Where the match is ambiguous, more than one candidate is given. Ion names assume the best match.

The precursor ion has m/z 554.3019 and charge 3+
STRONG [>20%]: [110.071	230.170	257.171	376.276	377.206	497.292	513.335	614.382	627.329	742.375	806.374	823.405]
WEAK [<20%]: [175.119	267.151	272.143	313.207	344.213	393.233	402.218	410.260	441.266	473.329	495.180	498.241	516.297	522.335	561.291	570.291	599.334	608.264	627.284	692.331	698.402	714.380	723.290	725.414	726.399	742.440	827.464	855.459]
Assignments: 376.276 -> y1 +K(tmt) | 513.335 -> y2 +H | 257.171 -> y2++ | 614.382 -> y3 +T | 742.440 -> y4 +Q | 377.206 -> b1 +(tmt)-M(ox) | 561.291 -> b3 +PS | 692.331 -> b4 +M | 806.374 -> b5 +N | 725.414 -> y4-NH3 | 410.260 -> b2-CH4SO | 497.292 -> b3-CH4SO | 742.375 -> b5-CH4SO | 855.459 -> b6-CH4SO | 110.071 -> imm(H) | 230.170 -> intact tag
First choice: (tmt)-M(ox)PSMNIQTHK(tmt) (confidence 99%)
Theoretical neutral mass: 1659.8842 Da; Bond coverage: 8 of 9; Precursor neutral mass: 1659.884 Da; Order not fixed by the main ion series: P2-S3

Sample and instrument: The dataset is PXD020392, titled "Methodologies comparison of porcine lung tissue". Material from Sus scrofa domesticus was analysed. Conditions of this sample: material: lung tissue; tmt mix: control and hydrogen sulfide inhalation lung samples; fraction: fraction 4. Peptides were produced with trypsin as the protease. These are HCD spectra acquired on Orbitrap Fusion Lumos.